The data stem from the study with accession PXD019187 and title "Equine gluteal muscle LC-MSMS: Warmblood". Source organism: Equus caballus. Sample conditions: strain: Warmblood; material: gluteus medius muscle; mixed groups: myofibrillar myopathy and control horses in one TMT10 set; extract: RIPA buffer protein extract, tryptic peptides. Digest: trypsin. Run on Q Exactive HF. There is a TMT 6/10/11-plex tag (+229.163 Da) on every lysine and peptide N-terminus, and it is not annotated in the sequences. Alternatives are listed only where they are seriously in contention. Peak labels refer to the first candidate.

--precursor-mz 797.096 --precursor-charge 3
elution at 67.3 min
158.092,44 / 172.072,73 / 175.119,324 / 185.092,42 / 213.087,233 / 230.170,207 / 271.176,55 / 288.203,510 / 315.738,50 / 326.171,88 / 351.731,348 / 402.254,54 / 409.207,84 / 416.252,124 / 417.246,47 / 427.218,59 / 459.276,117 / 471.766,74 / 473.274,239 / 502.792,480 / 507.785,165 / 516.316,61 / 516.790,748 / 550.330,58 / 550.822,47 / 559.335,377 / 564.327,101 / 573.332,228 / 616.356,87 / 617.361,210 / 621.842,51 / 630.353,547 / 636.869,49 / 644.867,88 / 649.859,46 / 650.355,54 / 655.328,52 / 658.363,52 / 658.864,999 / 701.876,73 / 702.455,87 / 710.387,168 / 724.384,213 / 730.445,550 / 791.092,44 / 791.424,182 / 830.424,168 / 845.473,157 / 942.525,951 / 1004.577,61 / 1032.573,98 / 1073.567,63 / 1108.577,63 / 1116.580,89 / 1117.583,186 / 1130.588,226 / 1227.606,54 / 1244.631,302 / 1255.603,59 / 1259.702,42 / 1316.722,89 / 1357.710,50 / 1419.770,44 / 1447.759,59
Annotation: {"y1": 175.119, "y2": 288.203, "y3": 417.246, "y4": 516.316, "y5": 617.361, "y6": 730.445, "y7": 845.473, "y8": 942.525, "y8++": 471.766, "y9": 1073.567, "y10": 1130.588, "y11": 1244.631, "y12": 1357.710, "b2": 702.455, "b2++": 351.731, "b3++": 416.252, "b4++": 473.274, "b5": 1032.573, "b5++": 516.790, "b6++": 573.332, "b7": 1259.702, "b7++": 630.353, "b8": 1316.722, "b8++": 658.864, "b9": 1447.759, "b9++": 724.384, "b11++": 830.424, "y1-NH3": 158.092, "y2-NH3": 271.176, "y11-NH3": 1227.606, "b5-H2O++": 507.785, "b6-H2O++": 564.327, "b7-NH3++": 621.842, "b8-H2O++": 649.859, "b8-NH3++": 650.355, "a5": 1004.577, "a9": 1419.770, "precursor-H2O+++": 791.092, "precursor-NH3+++": 791.424, "internal NG": 172.072, "internal PD-CO": 185.092, "internal PD": 213.087, "internal PDI": 326.171, "internal PDIT": 427.218, "internal PDITVE": 655.328, "tag ion": 230.170}
Interpretation: KDENSINGMPDITVEIR (confidence 99%)
Mods: only the fixed ones; Molecular formula: C96[13C]8H175N25[15N]2O34S; Calculated monoisotopic mass: 2388.2725 Da; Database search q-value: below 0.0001; Protein match: Glycogen debranching enzyme (AGL, A8BQB4); Location: 792-808; Organism: Equus caballus; Neutral mass: 2388.266 Da